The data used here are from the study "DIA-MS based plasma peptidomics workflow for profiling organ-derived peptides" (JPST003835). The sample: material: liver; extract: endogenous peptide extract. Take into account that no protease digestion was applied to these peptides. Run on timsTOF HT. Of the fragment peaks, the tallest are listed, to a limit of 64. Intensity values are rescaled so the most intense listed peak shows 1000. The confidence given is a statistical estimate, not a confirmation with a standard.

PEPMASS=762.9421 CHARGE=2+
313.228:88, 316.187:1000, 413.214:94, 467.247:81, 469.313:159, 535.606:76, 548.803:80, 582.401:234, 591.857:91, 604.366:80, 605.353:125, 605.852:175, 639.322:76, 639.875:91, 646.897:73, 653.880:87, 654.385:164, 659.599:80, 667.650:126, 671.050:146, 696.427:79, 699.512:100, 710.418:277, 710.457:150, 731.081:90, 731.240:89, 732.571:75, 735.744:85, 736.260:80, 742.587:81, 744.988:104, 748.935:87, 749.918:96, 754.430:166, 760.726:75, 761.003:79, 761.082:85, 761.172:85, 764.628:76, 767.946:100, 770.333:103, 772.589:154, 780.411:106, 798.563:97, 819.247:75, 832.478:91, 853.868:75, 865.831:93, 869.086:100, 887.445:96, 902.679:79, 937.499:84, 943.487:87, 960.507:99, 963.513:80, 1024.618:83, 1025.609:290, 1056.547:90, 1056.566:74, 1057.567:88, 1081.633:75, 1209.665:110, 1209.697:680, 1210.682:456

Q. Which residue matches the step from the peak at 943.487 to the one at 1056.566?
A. Subtraction gives 113.079, which matches the residue mass of leucine or isoleucine (L/I) (113.084).

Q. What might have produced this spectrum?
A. AKVAVLGASGGIGQPLS
Probability: 0.99

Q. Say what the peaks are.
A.
316.187 → y3
469.313 → b5
582.401 → b6
605.353 → b14^2+
605.852 → b14^2+ iso1
653.880 → b15^2+
710.418 → b16^2+
710.457 → b8
754.430 → parent-17^2+
943.487 → y11
1024.618 → b12
1056.566 → y12
1057.567 → y12 iso1
1081.633 → b13
1209.697 → b14

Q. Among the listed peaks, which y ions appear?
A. y3, y11 and y12.

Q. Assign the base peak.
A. What appears at m/z 316.187 is y3, namely the last 3 residues (PLS), charge 1+.